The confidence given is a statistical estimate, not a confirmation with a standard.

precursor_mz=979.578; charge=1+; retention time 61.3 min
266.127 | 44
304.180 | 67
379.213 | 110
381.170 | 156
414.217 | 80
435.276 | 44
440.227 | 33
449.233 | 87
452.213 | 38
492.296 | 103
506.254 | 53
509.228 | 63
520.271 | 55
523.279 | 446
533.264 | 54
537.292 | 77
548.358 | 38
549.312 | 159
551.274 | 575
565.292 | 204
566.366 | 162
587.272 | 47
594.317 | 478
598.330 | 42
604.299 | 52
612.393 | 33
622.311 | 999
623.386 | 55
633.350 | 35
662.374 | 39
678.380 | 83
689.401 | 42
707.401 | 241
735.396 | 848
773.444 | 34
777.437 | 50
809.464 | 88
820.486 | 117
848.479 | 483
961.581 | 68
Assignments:
ion	m/z
y5	566.366
y6 +G	623.386
y7 +W	809.464
b4	414.217
b5 +H	551.274
b6 +A	622.311
b7 +L	735.396
b8 +L	848.479
b5-H2O	533.264
b6-H2O	604.299
a5	523.279
a6	594.317
a7	707.401
a8	820.486
int. GHA	266.127
int. GHAL	379.213
int. WGH	381.170
int. HALL	435.276
Shortlist:
1. GLWGHALLL - firm, 99%
Modified residues: none
Chemical formula: C48H74N12O10
Share of listed intensity explained: 78%
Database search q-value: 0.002
From protein: Protein transport protein Sec16A (SEC16A, O15027)
Protein positions: 1641-1649
Species: Homo sapiens
Measured neutral mass: 978.571 Da
Order taken from the database: G1-L2

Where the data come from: In terms of species, the sample is from Homo sapiens. The sample: material: pancreatic islets; clinical group: non-diabetic donor; treatment: none (untreated); extract: HLA class I-bound peptides (W6/32 immunoprecipitation). The spectra come from peptides that were not subjected to protease digestion. Instrument | timsTOF SCP.